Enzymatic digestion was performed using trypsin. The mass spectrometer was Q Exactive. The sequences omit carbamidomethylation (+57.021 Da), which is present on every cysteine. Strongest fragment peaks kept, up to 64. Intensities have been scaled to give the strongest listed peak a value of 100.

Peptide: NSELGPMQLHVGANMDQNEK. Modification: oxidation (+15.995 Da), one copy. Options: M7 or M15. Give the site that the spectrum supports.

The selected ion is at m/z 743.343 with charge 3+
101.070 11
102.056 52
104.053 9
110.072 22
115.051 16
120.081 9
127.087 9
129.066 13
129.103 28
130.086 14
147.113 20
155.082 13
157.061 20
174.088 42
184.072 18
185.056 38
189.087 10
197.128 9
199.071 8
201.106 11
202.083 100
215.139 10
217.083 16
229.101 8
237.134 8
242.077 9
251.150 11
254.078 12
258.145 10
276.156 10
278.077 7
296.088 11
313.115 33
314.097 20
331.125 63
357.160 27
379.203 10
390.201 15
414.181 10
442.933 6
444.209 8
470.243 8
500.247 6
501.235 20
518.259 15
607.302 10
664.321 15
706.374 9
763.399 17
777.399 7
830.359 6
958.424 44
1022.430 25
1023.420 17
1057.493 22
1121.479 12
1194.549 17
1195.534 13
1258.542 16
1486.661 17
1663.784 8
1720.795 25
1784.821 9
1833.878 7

The site is M15: NSELGPMQLHVGANM(ox)DQNEK. Placement on M15 fits y9+ at 1022.430, y10+ at 1121.479 and y11+ at 1258.542; placement on M7 does not.

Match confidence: very high, 99%
Explained peaks:
* 202.083 = b2+
* 331.125 = b3+
* 102.056 = imm(E)
* 958.424 = y9-CH4SO+
* 174.088 = a2+
* 185.056 = b2-NH3+
* 313.115 = b3-H2O+
* 129.103 = y1-H2O+
* 357.160 = int. PMQ
* 1022.430 = y9+
* 110.072 = imm(H)
* 1057.493 = y19++
* 501.235 = b5+
* 147.113 = y1+
* 314.097 = b3-NH3+
* 184.072 = b2-H2O+
* 1194.549 = y11-CH4SO+
* 217.083 = int. SE
* 1258.542 = y11+
* 518.259 = y4+
* 390.201 = y3+
* 130.086 = y1-NH3+
* 155.082 = int. GP
* 129.066 = int. GA
* 1121.479 = y10+
* 101.070 = imm(Q)
* 251.150 = int. LH
* 201.106 = int. PM-CO
* 258.145 = y2-H2O+
* 276.156 = y2+
* 414.181 = int. GPMQ
* 189.087 = int. SE-CO
* 607.302 = int. PMQLH
* 127.087 = int. GP-CO
* 706.374 = int. PMQLHV
* 104.053 = imm(M)
* 1784.821 = y16+
* 229.101 = int. PM
* 444.209 = b4+
* 470.243 = int. PMQL
* 199.071 = int. SE-H2O
* 1663.784 = y15-CH4SO+
* 237.134 = int. HV
* 500.247 = y4-H2O+